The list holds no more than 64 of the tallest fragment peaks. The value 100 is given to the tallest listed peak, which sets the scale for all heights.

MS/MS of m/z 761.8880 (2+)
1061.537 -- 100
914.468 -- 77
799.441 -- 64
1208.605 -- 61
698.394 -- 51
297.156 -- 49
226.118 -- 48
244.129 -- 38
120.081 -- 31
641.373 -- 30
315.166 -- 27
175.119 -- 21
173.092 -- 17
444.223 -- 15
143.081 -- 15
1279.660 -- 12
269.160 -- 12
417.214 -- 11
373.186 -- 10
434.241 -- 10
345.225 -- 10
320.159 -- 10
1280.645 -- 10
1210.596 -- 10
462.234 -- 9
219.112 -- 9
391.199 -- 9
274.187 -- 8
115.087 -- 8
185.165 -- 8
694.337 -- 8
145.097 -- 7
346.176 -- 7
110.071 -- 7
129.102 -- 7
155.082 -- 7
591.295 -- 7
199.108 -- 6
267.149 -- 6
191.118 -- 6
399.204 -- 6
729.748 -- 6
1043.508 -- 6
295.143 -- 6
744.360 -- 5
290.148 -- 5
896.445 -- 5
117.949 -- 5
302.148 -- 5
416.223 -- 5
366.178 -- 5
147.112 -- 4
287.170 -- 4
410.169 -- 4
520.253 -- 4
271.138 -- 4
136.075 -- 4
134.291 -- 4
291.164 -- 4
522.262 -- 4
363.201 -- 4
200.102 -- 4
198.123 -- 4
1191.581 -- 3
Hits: {"AATAFFDTGPQAAVR": "firm, 99%"}
Modifications: none; Calculated monoisotopic mass: 1521.7576 Da; Share of listed intensity explained: 82%; Cleavages seen: 11 of 14; Protein: Transcriptional regulator, TetR family (Pden_0232, A1AYK2); Protein positions: 146-160; Protein's organism: Paracoccus denitrificans
Fragment matches: 1061.537 y10; 914.468 y9; 799.441 y8; 1208.605 y11; 698.394 y7; 297.156 b4-H2O; 226.118 b3-H2O; 244.129 b3; 120.081 immonium F; 641.373 y6; 315.166 b4; 175.119 y1; 173.092 int AT; 444.223 b5-H2O; 143.081 b2; 434.241 a5; 345.225 y3; 320.159 int TAF; 462.234 b5; 219.112 int AF; 391.199 int ATAF; 274.187 y2; 115.087 a2; 145.097 int AT-CO; 155.082 int GP; 591.295 b6-H2O; 267.149 int FF-CO; 191.118 int AF-CO; 295.143 int FF; 302.148 int TAF-H2O; 366.178 int AFF; 287.170 a4; 410.169 int FFD; 271.138 int QAA; 522.262 y10-H2O²⁺; 200.102 int QA; 1191.581 y11-NH3

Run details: The origin of the sample is Paracoccus denitrificans SD1. Experimental condition: material: cells. Proteolysis was carried out with trypsin. Instrument used: Orbitrap Exploris 480. Fragmentation used: HCD.